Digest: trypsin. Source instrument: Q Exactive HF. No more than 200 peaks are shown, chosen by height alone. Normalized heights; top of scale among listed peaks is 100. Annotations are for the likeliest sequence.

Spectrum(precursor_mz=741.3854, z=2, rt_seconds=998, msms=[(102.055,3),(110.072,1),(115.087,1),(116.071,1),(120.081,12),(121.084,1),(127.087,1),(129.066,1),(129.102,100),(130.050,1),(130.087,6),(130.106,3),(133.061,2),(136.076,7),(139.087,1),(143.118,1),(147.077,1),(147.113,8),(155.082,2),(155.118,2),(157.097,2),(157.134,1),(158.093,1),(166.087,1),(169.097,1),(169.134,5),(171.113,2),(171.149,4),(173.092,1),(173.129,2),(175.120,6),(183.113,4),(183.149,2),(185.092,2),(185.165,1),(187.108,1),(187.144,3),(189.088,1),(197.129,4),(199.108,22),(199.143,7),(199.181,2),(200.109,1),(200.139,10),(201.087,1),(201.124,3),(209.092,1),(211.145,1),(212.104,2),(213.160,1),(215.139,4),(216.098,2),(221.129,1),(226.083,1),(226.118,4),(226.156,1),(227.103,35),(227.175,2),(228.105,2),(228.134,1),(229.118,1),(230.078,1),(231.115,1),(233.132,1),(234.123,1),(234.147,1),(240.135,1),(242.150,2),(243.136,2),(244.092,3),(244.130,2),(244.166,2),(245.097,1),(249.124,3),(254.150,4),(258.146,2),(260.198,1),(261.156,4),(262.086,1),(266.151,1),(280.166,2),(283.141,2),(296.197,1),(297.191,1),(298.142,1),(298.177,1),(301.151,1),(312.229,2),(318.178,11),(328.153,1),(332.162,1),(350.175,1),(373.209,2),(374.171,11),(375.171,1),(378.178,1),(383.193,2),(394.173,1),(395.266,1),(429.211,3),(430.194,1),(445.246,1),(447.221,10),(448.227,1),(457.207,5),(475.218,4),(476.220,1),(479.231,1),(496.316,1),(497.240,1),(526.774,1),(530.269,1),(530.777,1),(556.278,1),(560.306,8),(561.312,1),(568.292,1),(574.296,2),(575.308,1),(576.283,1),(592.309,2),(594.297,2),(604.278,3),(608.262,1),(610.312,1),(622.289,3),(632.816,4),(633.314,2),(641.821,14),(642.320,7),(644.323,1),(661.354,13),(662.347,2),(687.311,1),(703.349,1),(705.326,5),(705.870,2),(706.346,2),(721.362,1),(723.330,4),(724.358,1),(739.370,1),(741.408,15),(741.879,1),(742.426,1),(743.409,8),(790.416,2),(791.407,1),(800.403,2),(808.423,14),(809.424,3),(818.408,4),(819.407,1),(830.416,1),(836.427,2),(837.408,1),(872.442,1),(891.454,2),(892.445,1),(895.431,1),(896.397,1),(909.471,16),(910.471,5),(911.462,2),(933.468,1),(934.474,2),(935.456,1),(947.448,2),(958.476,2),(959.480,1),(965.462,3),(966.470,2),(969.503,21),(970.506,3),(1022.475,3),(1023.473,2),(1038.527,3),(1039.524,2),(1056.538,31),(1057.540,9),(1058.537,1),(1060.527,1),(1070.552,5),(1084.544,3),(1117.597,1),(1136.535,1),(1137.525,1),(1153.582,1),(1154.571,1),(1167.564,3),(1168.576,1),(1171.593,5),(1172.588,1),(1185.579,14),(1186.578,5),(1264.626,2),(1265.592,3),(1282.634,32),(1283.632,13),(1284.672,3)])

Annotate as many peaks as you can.
147.113 -> y1+ +K | 261.156 -> y2+ +N | 318.178 -> y3+ +G | 447.221 -> y4+ +E | 560.306 -> y5+ +L | 661.354 -> y6+ +T | 808.423 -> y7+ +F | 909.471 -> y8+ +T | 1056.538 -> y9+ +F | 1185.579 -> y10+ +E | 1282.634 -> y11+ +P | 641.821 -> y11++ | 705.870 -> y12++ +K | 200.139 -> b2+ +AK | 297.191 -> b3+ +P | 129.102 -> y1-H2O+ | 130.087 -> y1-NH3+ | 244.130 -> y2-NH3+ | 301.151 -> y3-NH3+ | 429.211 -> y4-H2O+ | 430.194 -> y4-NH3+ | 644.323 -> y6-NH3+ | 790.416 -> y7-H2O+ | 891.454 -> y8-H2O+ | 892.445 -> y8-NH3+ | 1038.527 -> y9-H2O+ | 1167.564 -> y10-H2O+ | 1264.626 -> y11-H2O+ | 632.816 -> y11-H2O++ | 183.113 -> b2-NH3+ | 280.166 -> b3-NH3+ | 556.278 -> b5-NH3+ | 332.162 -> int TFT-H2O | 350.175 -> int TFT | 374.171 -> int PEF | 475.218 -> int PEFT | 497.240 -> int FTFT | 622.289 -> int PEFTF | 102.055 -> Imm-E | 120.081 -> Imm-F | 121.084 -> Imm-F isotope | 130.106 -> y1-H2O+ isotope | 375.171 -> int PEF isotope | 448.227 -> y4+ isotope | 476.220 -> int PEFT isotope | 561.312 -> y5+ isotope | 633.314 -> y11-H2O++ isotope | 642.320 -> y11++ isotope | 809.424 -> y7+ isotope | 910.471 -> y8+ isotope | 1039.524 -> y9-H2O+ isotope | 1057.540 -> y9+ isotope | 1058.537 -> y9+ 2nd isotope | 1168.576 -> y10-H2O+ isotope | 1186.578 -> y10+ isotope | 1283.632 -> y11+ isotope

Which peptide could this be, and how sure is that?
AKPEFTFTLEGNK
Assignment confidence: very high

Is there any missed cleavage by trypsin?
No missed sites.